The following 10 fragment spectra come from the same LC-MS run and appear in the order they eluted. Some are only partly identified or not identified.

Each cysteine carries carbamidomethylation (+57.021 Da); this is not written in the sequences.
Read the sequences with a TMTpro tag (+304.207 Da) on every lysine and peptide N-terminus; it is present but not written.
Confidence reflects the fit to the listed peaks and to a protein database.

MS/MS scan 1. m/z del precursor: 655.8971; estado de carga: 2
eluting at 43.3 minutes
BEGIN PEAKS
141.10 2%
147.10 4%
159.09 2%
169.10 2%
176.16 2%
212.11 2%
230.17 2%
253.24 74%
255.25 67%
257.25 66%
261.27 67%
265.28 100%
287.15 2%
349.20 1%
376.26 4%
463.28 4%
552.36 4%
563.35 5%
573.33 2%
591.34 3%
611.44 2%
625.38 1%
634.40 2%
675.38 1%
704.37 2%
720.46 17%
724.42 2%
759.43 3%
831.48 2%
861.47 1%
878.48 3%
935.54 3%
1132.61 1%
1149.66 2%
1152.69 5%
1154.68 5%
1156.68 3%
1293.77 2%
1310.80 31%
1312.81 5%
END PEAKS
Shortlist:
#1 ASQPATK (low, 45%)
#2 another sequence or form (low, 55%)
Fragment annotation:
720.46	y4
563.35	a3
376.26	b1
463.28	b2
552.36	y2
591.34	b3
935.54	y6
759.43	b5
831.48	y5-NH3
573.33	b3-H2O

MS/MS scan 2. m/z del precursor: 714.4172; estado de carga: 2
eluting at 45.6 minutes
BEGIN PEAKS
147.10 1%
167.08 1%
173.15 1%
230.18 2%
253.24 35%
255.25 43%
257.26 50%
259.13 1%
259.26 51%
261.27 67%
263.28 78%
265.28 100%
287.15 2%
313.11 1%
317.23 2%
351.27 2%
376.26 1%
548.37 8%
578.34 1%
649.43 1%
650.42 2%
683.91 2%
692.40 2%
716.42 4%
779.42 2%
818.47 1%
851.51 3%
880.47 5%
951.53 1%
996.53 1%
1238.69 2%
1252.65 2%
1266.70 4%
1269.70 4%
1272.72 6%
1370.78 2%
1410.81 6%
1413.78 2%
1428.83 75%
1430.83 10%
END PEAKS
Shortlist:
#1 ATTNSTPK (moderate, 80%)
#2 another sequence or form (very low, 20%)
Fragment annotation:
548.37	y2
880.47	b6
779.42	b5
692.40	b4
376.26	b1
578.34	b3
951.53	y6
649.43	y3

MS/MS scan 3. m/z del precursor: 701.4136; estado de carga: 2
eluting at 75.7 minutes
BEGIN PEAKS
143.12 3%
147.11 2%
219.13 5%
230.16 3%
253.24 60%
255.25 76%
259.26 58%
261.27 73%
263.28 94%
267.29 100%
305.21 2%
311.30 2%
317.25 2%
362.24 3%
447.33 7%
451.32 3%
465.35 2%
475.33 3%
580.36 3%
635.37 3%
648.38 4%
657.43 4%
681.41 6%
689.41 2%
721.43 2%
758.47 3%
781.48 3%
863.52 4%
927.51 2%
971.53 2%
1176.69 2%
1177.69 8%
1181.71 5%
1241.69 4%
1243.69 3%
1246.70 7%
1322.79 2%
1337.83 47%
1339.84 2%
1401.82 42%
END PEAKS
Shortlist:
#1 GIM[Oxidation]VTEK (moderate, 70%)
#2 another sequence or form (very low, 30%)
Fragment annotation:
447.33	a2
681.41	y3
863.52	y5-CH4SO
657.43	b4-CH4SO
580.36	y2
475.33	b2
362.24	b1
451.32	y1
758.47	b5-CH4SO
721.43	b4
927.51	y5
305.21	tag ion

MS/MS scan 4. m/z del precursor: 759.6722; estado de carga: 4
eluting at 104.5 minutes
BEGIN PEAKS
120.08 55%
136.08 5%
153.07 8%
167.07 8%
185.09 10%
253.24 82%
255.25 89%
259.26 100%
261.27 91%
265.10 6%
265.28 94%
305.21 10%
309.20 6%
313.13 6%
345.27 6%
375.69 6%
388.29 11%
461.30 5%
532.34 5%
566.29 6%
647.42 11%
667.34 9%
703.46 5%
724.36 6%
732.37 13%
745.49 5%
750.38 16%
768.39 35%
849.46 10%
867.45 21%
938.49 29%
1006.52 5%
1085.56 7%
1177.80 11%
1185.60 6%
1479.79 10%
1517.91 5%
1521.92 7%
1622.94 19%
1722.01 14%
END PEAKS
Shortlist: unassigned

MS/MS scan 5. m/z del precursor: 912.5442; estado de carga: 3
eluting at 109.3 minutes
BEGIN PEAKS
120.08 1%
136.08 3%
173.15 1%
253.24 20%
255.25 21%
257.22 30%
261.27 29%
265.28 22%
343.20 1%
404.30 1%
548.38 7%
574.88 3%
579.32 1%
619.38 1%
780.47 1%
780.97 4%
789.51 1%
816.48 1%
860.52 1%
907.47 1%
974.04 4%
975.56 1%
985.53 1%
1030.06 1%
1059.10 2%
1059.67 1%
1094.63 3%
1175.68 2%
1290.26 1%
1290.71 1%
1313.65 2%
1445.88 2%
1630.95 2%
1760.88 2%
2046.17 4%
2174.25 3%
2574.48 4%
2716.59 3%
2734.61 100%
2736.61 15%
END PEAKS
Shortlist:
#1 VSAPGKPTVDASLDVAAPK (high, 90%)
Mass error: +2.1 ppm; Protein's organism: Cricetulus griseus; Termini: one end was not made by the enzyme; Order taken from the database: V1-A3, P4-K6, P7-V9, S12-D14, P18-K19
Fragment annotation:
548.38	y2
2046.17	b15
974.04	b14^2+
780.97	b10^2+
574.88	b6^2+
1094.63	b17^2+
2174.25	y16
1445.88	b9
1059.10	b16^2+
1175.68	y9
816.48	b11^2+
1290.71	y10
789.51	y5

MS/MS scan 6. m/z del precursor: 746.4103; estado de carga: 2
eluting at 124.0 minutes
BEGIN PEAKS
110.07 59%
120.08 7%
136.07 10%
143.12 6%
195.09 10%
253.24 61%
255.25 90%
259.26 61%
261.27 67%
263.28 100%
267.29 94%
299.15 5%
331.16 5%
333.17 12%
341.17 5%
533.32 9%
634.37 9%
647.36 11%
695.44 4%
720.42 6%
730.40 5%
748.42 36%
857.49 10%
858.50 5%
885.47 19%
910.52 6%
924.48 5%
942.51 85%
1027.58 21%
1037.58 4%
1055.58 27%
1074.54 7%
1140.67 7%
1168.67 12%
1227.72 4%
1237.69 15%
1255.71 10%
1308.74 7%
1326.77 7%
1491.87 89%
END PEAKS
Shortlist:
#1 LDNTHGIISAF (very high, 99%)
Mass error: +0.4 ppm; Termini: one end was not made by the enzyme; Order taken from the database: A10-F11
Fragment annotation:
942.51	b6
110.07	immonium H
748.42	b4
1055.58	b7
1027.58	a7
885.47	b5
1237.69	b9-H2O
1168.67	b8
647.36	b3
1255.71	b9
533.32	b2
1308.74	b10-H2O
1074.54	y10
120.08	immonium F
1140.67	a8
720.42	a4
730.40	b4-H2O
924.48	b6-H2O
1037.58	b7-H2O

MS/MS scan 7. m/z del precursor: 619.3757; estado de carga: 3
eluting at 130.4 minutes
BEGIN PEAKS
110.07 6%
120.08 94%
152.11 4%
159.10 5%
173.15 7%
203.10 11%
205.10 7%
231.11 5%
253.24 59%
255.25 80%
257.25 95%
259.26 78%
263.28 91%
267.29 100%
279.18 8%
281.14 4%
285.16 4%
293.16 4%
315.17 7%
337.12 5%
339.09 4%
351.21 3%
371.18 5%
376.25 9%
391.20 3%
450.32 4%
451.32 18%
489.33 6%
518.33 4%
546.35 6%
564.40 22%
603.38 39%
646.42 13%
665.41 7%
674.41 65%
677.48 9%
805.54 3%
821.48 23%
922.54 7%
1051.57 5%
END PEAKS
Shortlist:
#1 AIGGAFTEQILK (very high, 99%)
Mass error: -0.6 ppm; Termini: one end was not made by the enzyme; Order taken from the database: none
Fragment annotation:
120.08	immonium F
674.41	b5
603.38	b4
821.48	b6
564.40	y2
451.32	y1
646.42	a5
376.25	b1
677.48	y3
922.54	b7
489.33	b2
546.35	b3
1051.57	b8
805.54	y4

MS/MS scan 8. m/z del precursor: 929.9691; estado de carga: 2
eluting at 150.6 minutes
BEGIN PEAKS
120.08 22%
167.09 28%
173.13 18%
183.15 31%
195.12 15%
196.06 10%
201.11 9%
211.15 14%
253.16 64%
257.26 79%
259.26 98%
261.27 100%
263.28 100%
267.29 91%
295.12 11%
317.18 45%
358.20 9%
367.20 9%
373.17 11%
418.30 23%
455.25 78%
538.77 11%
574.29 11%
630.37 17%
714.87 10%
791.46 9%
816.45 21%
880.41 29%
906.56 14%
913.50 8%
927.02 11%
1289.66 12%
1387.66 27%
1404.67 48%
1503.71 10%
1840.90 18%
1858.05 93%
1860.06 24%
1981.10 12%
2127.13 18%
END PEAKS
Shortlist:
#1 IPDWCSLNNPPLE (moderate, 80%)
#2 another sequence or form (very low, 20%)
Fragment annotation:
455.25	y4
1404.67	b9
1387.66	b9-NH3
418.30	b1
816.45	b4
630.37	b3
358.20	y3

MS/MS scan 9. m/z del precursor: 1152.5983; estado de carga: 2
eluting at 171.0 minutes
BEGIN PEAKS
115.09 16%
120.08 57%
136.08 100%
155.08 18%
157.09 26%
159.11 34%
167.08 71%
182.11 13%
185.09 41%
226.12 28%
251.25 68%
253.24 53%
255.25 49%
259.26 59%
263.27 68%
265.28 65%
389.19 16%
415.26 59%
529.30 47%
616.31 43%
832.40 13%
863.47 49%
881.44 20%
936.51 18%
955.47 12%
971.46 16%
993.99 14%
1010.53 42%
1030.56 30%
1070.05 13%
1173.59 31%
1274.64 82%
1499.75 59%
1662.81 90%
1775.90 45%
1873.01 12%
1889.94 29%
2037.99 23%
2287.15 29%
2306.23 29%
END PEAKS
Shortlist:
#1 ICDGIFYTPQYLNPSVI (very high, 99%)
Mass error: -0.5 ppm; Termini: one end was not made by the enzyme; Order taken from the database: I1-I5, P9-Q10, P14-I17
Fragment annotation:
136.08	immonium Y
1662.81	b11
1274.64	b8
167.08	internal PS-H2O
415.26	y4
1499.75	b10
120.08	immonium F
863.47	b5
529.30	y5
1775.90	b12
616.31	internal PQYLN
1010.53	b6
185.09	internal PS
1173.59	b7
1030.56	y9
1889.94	b13
226.12	internal PQ

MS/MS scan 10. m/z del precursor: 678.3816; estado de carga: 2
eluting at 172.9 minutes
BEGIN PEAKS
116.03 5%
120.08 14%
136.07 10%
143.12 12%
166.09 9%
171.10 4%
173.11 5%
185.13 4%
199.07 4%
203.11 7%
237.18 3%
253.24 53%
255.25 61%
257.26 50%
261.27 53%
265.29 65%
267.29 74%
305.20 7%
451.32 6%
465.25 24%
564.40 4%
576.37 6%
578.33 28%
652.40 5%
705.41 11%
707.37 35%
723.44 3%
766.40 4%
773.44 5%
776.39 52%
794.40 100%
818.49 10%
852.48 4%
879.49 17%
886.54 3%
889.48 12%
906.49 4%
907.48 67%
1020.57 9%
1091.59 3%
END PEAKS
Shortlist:
#1 CIESLIAVF (very high, 99%)
Mass error: -0.3 ppm; Termini: one end was not made by the enzyme; Order taken from the database: none
Fragment annotation:
794.40	b4
907.48	b5
776.39	b4-H2O
707.37	b3
578.33	b2
465.25	b1
879.49	a5
120.08	immonium F
889.48	b5-H2O
166.09	y1
1020.57	b6
185.13	internal IA
766.40	a4
1091.59	b7

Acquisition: The sample is from Cricetulus griseus. Experimental condition: run type: fraction series; strain: CHO-K1 GS; material: cells; extract: tryptic peptides, high pH reversed-phase fraction; fraction: fraction 3. Cleavage enzyme: trypsin. Which instrument? timsTOF Pro.